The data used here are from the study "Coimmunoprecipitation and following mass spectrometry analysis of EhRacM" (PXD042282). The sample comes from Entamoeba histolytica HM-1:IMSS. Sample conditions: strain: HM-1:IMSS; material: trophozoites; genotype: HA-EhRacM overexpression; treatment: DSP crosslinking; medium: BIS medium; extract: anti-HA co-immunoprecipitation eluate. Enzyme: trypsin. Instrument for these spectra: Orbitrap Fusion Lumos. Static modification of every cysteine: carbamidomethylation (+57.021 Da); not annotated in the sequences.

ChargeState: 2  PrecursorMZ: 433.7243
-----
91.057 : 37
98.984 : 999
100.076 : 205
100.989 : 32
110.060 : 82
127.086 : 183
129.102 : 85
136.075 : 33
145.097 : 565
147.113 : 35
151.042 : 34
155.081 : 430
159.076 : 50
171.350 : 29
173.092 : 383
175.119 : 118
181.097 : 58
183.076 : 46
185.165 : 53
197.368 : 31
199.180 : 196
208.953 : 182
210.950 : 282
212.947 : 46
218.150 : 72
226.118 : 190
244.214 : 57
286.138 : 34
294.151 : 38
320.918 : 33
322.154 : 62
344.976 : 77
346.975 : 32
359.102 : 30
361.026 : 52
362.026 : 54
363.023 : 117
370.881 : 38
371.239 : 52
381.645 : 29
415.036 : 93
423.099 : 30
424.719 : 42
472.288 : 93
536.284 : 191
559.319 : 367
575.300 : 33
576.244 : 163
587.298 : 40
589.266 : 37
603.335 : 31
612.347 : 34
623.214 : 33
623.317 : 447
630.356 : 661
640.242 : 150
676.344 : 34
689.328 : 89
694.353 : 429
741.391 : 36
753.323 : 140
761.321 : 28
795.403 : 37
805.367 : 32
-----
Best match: ATASTLM(ox)R [99%]
Chemical formula: C34H63N11O13S
Mass error: +1.5 ppm
Share of listed intensity explained: 49%
Bonds covered: 6 of 7
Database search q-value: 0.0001
Protein's organism: Entamoeba histolytica
Fragment annotation:
-----
91.057 : 37 none
98.984 : 999 none
100.076 : 205 none
100.989 : 32 none
110.060 : 82 none
127.086 : 183 none
129.102 : 85 none
136.075 : 33 none
145.097 : 565 a2
147.113 : 35 none
151.042 : 34 none
155.081 : 430 b2-18
159.076 : 50 none
171.350 : 29 none
173.092 : 383 b2
175.119 : 118 y1
181.097 : 58 none
183.076 : 46 none
185.165 : 53 none
197.368 : 31 none
199.180 : 196 none
208.953 : 182 none
210.950 : 282 none
212.947 : 46 none
218.150 : 72 none
226.118 : 190 b3-18
244.214 : 57 none
286.138 : 34 none
294.151 : 38 none
320.918 : 33 none
322.154 : 62 y2
344.976 : 77 none
346.975 : 32 none
359.102 : 30 none
361.026 : 52 none
362.026 : 54 none
363.023 : 117 none
370.881 : 38 none
371.239 : 52 y3-64
381.645 : 29 none
415.036 : 93 none
423.099 : 30 none
424.719 : 42 parent-18^2
472.288 : 93 y4-64
536.284 : 191 y4
559.319 : 367 y5-64
575.300 : 33 none
576.244 : 163 none
587.298 : 40 none
589.266 : 37 none
603.335 : 31 none
612.347 : 34 none
623.214 : 33 none
623.317 : 447 y5
630.356 : 661 y6-64
640.242 : 150 none
676.344 : 34 y6-18
689.328 : 89 none
694.353 : 429 y6
741.391 : 36 none
753.323 : 140 none
761.321 : 28 none
795.403 : 37 y7
805.367 : 32 none
-----